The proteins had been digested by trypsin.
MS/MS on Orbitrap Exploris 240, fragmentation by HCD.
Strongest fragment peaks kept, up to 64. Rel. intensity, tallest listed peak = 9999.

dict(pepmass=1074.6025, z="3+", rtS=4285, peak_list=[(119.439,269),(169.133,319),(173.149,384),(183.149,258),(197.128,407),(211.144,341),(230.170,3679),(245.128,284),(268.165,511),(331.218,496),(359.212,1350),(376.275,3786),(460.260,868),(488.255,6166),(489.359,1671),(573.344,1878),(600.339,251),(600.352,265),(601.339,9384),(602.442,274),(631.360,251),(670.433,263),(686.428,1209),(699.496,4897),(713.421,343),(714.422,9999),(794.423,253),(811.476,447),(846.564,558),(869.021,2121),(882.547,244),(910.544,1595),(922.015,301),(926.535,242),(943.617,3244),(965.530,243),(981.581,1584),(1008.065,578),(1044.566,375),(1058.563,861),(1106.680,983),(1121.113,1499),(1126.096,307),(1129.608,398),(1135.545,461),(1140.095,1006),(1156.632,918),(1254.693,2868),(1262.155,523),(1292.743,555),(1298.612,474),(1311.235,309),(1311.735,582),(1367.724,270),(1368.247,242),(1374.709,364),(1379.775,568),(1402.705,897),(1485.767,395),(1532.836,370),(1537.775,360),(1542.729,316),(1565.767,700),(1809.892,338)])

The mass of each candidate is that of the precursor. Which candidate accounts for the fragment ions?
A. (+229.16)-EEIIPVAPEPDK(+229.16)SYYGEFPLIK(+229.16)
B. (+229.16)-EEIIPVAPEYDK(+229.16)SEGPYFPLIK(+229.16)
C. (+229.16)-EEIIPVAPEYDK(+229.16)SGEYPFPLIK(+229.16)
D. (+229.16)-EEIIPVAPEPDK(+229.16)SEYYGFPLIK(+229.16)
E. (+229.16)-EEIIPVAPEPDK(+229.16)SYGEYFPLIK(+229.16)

Answer: C, (+229.16)-EEIIPVAPEYDK(+229.16)SGEYPFPLIK(+229.16).

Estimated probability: 0.99
Explained peaks: y(1) +K(+229.16) (376.275) | y(2) +I (489.359) | y(3) +L (602.442) | y(4) +P (699.496) | y(5) +F (846.564) | y(6) +P (943.617) | y(7) +Y (1106.680) | y(9) +GE (1292.743) | y(10) +S (1379.775) | y(11)++ +K(+229.16) (869.021) | y(12)++ +D (926.535) | y(13)++ +Y (1008.065) | y(15)++ +PE (1121.113) | y(16)++ +A (1156.632) | y(18)++ +PV (1254.693) | y(19)++ +I (1311.235) | b(1) +(+229.16)-E (359.212) | b(2) +E (488.255) | b(3) +I (601.339) | b(4) +I (714.422) | b(5) +P (811.476) | b(6) +V (910.544) | b(7) +A (981.581) | b(11) (1485.767) | b(12)++ +K(+229.16) (922.015) | b(13)++ +S (965.530) | b(15)++ +GE (1058.563) | b(16)++ +Y (1140.095) | b(18)++ +PF (1262.155) | a(1) (331.218) | a(2) (460.260) | a(3) (573.344) | a(4) (686.428) | a(6) (882.547) | int. PV-CO (169.133) | int. IP-CO (183.149) | int. PV (197.128) | int. IP (211.144) | int. PF (245.128) | int. PVA (268.165) | int. K(+229.16)SGE (631.360) | cleaved tag (230.170) | y(19)++ iso1 (1311.735)